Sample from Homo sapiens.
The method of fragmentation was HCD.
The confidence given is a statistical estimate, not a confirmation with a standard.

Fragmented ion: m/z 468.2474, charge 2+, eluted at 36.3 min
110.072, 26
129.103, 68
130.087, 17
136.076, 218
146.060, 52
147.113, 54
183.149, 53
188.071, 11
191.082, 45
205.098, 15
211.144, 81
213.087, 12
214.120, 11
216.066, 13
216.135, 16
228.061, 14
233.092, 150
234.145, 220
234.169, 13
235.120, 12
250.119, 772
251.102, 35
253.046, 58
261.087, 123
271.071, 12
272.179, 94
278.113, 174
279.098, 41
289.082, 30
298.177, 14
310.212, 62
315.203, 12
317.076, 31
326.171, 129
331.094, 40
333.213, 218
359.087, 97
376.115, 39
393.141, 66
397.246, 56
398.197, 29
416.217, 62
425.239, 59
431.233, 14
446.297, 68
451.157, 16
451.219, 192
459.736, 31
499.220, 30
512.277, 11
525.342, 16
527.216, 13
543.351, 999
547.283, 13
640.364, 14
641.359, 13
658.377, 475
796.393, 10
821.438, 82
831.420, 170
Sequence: NYDPIVSK
Conf.: almost certain, 99%
Elemental formula: C42H66N10O14 | Cleavages seen: 7 of 7 | Protein match: Apoptosis-inducing factor 3 (AIFM3, Q96NN9) | Location: 562-569 | Order not shown by the fragments: none
Assigned peaks:
y1	147.113
y2	234.145
y3	333.213
y4	446.297
y5	543.351
y5++	272.179
y6	658.377
y7	821.438
b2	278.113
b3	393.141
y1-H2O	129.103
y1-NH3	130.087
y2-H2O	216.135
y3-H2O	315.203
y5-H2O	525.342
y6-H2O	640.364
b2-NH3	261.087
b3-NH3	376.115
a2	250.119
prec-NH3++	459.736
internal PI-CO	183.149
internal PI	211.144
internal DP	213.087
internal YD-CO	251.102
internal YD	279.098
internal PIV	310.212
internal DPI	326.171
internal PIVS	397.246
internal DPIV	425.239
imm Y	136.076